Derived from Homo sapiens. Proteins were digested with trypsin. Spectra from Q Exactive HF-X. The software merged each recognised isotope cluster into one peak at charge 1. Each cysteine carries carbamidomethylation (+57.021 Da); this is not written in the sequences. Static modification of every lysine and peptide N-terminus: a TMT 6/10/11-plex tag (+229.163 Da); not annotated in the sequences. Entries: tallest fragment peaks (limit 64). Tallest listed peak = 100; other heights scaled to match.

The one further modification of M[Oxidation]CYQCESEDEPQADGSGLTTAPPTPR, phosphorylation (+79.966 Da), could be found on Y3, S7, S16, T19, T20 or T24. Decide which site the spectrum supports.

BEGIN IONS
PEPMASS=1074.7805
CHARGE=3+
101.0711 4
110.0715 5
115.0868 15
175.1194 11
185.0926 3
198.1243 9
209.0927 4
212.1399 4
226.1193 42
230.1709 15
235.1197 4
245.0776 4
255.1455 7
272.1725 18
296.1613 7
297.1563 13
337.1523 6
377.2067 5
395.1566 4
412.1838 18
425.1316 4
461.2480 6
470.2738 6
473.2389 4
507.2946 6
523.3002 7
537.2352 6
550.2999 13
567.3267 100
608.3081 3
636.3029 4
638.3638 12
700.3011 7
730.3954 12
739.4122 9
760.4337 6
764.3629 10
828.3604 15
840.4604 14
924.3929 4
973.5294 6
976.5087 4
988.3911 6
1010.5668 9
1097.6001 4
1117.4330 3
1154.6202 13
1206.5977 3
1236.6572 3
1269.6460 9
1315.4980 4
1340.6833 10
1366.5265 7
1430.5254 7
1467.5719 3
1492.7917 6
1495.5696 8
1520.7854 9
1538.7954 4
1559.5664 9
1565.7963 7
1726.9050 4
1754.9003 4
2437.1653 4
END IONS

S7 fits b3 at 700.3011, b4 at 828.3604 and b5 at 988.3911; the alternative, Y3, fails to. Placement on S7 fits y12 at 1154.6202, y13 at 1269.6460 and y14 at 1340.6833; placement on S16 does not. ion(s): y8 at 840.4604, y12 at 1154.6202 and y14 at 1340.6833 | fits: S7 | does not fit: T19. It sits on S7: M[Oxidation]CYQCES[Phospho]EDEPQADGSGLTTAPPTPR.

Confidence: secure, 99%
Interpreted peaks: y1 (175.12) | y2 (272.17) | y4 (470.27) | y5 (567.33) | y6 (638.36) | y7 (739.41) | y8 (840.46) | y10 (1010.57) | y11 (1097.60) | y12 (1154.62) | y13 (1269.65) | y14 (1340.68) | y16 (1565.80) | b1 (377.21) | b2 (537.24) | b3 (700.30) | b4 (828.36) | b5 (988.39) | b6 (1117.43) | y2-NH3 (255.15) | y5-NH3 (550.30) | b2-CH4SO (473.24) | b3-CH4SO (636.30) | b4-CH4SO (764.36) | b5-CH4SO (924.39) | b8-H3PO4 (1315.50) | b9-H3PO4 (1430.53) | b10-H3PO4 (1559.57) | int. PQ-CO (198.12) | int. PQ (226.12) | int. ED (245.08) | int. PPT (296.16) | int. PQA (297.16) | int. PQAD (412.18) | immonium Q (101.07) | whole tag (230.17)